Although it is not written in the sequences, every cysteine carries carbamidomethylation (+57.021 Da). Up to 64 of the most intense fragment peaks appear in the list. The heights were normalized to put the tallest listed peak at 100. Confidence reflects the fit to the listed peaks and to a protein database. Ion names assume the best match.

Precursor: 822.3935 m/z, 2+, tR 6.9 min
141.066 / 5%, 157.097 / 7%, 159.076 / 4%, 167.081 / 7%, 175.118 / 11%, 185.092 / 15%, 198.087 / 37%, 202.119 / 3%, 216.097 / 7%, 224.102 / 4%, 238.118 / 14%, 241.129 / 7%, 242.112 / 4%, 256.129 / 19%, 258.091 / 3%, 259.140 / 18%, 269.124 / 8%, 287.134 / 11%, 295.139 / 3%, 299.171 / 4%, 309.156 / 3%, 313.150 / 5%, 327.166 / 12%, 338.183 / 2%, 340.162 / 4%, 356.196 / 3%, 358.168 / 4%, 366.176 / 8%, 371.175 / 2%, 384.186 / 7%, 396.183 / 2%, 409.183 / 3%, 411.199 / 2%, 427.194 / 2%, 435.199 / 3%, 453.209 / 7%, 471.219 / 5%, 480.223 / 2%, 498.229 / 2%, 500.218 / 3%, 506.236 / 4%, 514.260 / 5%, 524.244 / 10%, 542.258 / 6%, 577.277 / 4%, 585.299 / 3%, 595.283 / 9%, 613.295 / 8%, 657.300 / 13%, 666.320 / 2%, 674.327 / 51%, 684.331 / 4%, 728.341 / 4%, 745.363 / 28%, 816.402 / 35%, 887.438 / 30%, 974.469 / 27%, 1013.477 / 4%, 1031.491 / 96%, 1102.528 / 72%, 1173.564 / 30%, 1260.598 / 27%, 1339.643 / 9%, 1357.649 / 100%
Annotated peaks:
- b2-H2O+, 141.066
- int PS-CO, 157.097
- b2+, 159.076
- int PS-H2O, 167.081
- y1+, 175.118
- int PS, 185.092
- b3-H2O+, 198.087
- b3+, 216.097
- int APS-H2O, 238.118
- int APS, 256.129
- int PC, 258.091
- a4+, 259.140
- b4-H2O+, 269.124
- b4+, 287.134
- int GAPS, 313.150
- int TGAP, 327.166
- b5-H2O+, 366.176
- int PCL, 371.175
- b5+, 384.186
- b6-H2O+, 453.209
- b6+, 471.219
- int PCLE, 500.218
- a7+, 514.260
- b7-H2O+, 524.244
- b7+, 542.258
- y4+, 577.277
- a8+, 585.299
- b8-H2O+, 595.283
- b8+, 613.295
- y5-NH3+, 657.300
- y5+, 674.327
- y6-NH3+, 728.341
- y6+, 745.363
- y7+, 816.402
- y8+, 887.438
- y9+, 974.469
- y10-H2O+, 1013.477
- y10+, 1031.491
- y11+, 1102.528
- y12+, 1173.564
- y13+, 1260.598
- y14-H2O+, 1339.643
- y14+, 1357.649
Leading candidate: GTGAPSAAGSAAAPCLER
Confidence in the match: 0.99
Could also be: -
Mods: only the fixed ones | Elemental formula: C66H110N22O25S | Error: -0.5 ppm | Cleavages seen: 14 of 17 | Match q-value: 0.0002

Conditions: The sample: material: cells. Protein cleavage by trypsin. Instrument used: Orbitrap Fusion Lumos.